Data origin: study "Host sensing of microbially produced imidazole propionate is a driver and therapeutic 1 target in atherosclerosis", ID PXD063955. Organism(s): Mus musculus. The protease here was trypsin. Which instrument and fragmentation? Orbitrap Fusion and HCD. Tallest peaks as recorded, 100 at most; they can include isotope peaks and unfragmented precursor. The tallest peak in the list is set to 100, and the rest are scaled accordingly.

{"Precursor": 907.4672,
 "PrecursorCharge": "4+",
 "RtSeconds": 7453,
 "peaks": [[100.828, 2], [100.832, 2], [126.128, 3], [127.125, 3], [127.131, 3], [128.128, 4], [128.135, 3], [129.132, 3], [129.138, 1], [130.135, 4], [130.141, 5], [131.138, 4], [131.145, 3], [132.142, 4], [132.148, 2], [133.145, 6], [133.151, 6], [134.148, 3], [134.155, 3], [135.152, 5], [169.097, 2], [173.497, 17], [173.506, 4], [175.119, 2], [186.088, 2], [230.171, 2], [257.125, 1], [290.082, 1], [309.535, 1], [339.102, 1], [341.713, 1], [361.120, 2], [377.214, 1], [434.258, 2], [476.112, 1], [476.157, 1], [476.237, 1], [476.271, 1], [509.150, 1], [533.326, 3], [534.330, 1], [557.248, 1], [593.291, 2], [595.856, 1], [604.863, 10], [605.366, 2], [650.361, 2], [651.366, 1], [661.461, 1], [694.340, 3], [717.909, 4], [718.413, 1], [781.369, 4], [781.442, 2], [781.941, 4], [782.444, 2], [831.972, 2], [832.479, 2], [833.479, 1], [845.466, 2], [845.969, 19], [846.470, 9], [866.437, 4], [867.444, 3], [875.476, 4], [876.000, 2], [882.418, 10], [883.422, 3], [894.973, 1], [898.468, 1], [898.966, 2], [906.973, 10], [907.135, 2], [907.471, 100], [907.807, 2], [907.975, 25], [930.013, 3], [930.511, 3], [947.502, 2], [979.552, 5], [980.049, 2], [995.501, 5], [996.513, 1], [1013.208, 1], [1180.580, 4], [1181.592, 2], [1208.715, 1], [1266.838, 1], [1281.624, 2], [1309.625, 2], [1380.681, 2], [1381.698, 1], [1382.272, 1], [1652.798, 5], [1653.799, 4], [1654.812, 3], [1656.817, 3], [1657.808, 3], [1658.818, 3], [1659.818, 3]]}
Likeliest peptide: (tmtpro)-VEDK(tmtpro)QPEQQPAVC(cam)EAEGQLTSTSETTR - strong
Theoretical neutral mass: 3625.8027 Da
Matched intensity: 43%
Bonds covered: 16 of 26
Organism: Mus musculus
Order taken from the database: V1-E2, D3-Q5, P6-E7, P10-A11, C13-A15, G17-Q18, S23-E24
Fragment annotation: 126.128 (reporter ion), 127.125 (reporter ion), 127.131 (reporter ion), 128.128 (reporter ion), 128.135 (reporter ion), 129.132 (reporter ion), 129.138 (reporter ion), 130.135 (reporter ion), 130.141 (reporter ion), 131.138 (reporter ion), 131.145 (reporter ion), 132.142 (reporter ion), 132.148 (reporter ion), 133.145 (reporter ion), 133.151 (reporter ion), 134.148 (reporter ion), 134.155 (reporter ion), 135.152 (reporter ion), 169.097 (internal PA), 175.119 (y1), 186.088 (internal GQ), 257.125 (internal QQ), 290.082 (internal C(cam)E), 361.120 (internal C(cam)EA), 377.214 (y3), 533.326 (b2), 534.330 (b2 iso1), 593.291 (y5), 595.856 (b5-H2O^2+), 604.863 (b5^2+), 605.366 (b5^2+ iso1), 694.340 (y6), 717.909 (b7^2+), 718.413 (b7^2+ iso1), 781.369 (y7), 781.941 (b8^2+), 782.444 (b8^2+ iso1), 845.969 (b9^2+), 846.470 (b9^2+ iso1), 882.418 (y8), 883.422 (y8 iso1), 930.013 (b11^2+), 930.511 (b11^2+ iso1), 979.552 (b12^2+), 980.049 (b12^2+ iso1), 995.501 (y9), 996.513 (y9 iso1), 1180.580 (y11), 1181.592 (y11 iso1), 1208.715 (b5), 1309.625 (y12)